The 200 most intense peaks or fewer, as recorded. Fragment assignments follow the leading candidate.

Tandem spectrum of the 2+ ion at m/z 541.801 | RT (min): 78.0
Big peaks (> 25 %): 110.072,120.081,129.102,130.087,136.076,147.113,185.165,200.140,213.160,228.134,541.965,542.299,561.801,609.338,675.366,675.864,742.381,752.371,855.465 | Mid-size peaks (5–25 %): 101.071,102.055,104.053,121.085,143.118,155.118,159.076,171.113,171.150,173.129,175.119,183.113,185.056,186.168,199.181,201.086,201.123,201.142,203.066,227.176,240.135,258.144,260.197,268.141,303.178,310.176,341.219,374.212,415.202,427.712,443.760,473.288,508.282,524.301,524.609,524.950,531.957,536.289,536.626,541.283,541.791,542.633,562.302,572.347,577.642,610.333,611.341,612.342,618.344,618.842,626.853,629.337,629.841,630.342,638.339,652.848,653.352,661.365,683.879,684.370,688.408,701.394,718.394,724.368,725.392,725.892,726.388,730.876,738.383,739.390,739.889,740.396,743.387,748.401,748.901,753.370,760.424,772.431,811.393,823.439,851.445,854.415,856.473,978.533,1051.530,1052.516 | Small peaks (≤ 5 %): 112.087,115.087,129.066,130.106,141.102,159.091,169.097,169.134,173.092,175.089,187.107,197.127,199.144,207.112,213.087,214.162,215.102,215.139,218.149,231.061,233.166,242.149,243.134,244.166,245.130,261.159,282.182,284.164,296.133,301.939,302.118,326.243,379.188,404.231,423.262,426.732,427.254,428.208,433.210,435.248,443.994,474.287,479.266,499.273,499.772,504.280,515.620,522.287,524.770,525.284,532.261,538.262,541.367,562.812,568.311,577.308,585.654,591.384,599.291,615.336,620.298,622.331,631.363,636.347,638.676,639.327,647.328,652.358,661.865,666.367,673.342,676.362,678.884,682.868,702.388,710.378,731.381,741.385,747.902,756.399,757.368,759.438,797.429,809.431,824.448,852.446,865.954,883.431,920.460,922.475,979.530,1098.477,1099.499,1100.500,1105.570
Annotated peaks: 104.05: imm(M); 129.10: y1-18; 130.09: y1-17; 130.11: y1-18 13C; 136.08: imm(Y); 147.11: y1; 200.14: a2; 201.14: a2 13C; 228.13: b2; 310.18: y2; 341.22: b3; 423.26: y3; 433.21: int(LMST); 611.34: y5; 612.34: y5 13C; 724.37: y6-18; 742.38: y6; 743.39: y6 13C; 756.40: b7-17; 855.47: y7; 856.47: y7 13C
Assignment: NLLMSTLYK, probability 0.99
Formula: C49H83N11O14S; Share of listed intensity explained: 26%; Cleavages seen: 6 of 8; From protein: Inner nuclear membrane protein Man1 (Lemd3, Q9WU40); Position in protein: 535-543; Neutral mass: 1081.587 Da; Order not fixed by the main ion series: N1-L2, S5-T6
Probably co-isolated: VLLVVDEPHTDWAK/3 at m/z 541.29, with 213.16: b2; 218.15: y2; 326.24: b3; 404.23: y3; 757.37: y6; 854.42: y7

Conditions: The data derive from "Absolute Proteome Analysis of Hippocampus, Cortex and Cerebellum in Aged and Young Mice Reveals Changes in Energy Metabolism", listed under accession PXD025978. The sample under study is from Mus musculus. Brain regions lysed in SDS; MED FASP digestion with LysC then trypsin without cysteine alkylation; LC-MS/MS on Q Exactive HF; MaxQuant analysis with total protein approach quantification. Experimental condition: strain: C57BL/10J; extract: SDS lysate, MED FASP LysC and trypsin digest. Peptides were produced with trypsin as the protease. Acquisition details: instrument Q Exactive HF, fragmentation HCD.